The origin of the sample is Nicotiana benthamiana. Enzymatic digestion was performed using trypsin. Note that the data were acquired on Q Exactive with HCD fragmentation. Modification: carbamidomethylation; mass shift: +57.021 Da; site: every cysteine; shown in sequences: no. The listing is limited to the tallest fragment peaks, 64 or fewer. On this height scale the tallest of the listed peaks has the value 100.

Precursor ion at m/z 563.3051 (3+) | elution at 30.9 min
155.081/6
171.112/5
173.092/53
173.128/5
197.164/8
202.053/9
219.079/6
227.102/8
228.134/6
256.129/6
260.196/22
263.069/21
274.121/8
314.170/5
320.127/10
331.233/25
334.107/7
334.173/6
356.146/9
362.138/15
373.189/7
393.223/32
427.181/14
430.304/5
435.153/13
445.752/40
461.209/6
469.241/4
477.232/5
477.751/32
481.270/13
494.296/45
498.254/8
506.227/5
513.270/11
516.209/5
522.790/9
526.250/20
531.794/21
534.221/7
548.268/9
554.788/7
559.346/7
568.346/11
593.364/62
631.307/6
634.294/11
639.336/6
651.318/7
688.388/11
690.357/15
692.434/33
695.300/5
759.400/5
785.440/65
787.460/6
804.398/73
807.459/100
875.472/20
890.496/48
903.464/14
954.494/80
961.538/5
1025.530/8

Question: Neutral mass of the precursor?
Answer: 1686.893 Da [(m/z − 1.00728) × 3].

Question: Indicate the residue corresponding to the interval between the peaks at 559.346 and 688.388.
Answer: The two peaks differ by 129.042; this matches glutamate (E), residue mass 129.043.

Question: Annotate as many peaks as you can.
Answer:
b2 171.112
y2 260.196
internal PEE 356.146
y7^2 393.223
internal PEEA 427.181
y4 430.304
internal PEEAV 526.250
y5 559.346
internal PEEAVI 639.336
y6 688.388
b6 690.357
y13^2 759.400
y7 785.440
b7 804.398
a8 875.472
b8 903.464

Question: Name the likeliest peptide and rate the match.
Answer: GIFRTDNVPEEAVIK
Assignment confidence: firm, 99%

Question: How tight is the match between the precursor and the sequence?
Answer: Error in ppm: -0.4 (calculated m/z 563.3053).

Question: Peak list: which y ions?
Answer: y2, y4, y5, y6, y7 and y13.

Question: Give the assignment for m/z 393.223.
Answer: The signal at m/z 393.223 corresponds to y7^2, namely the last 7 residues (PEEAVIK), charge 2+.

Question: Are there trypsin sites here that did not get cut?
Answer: 1 left uncut: after R4.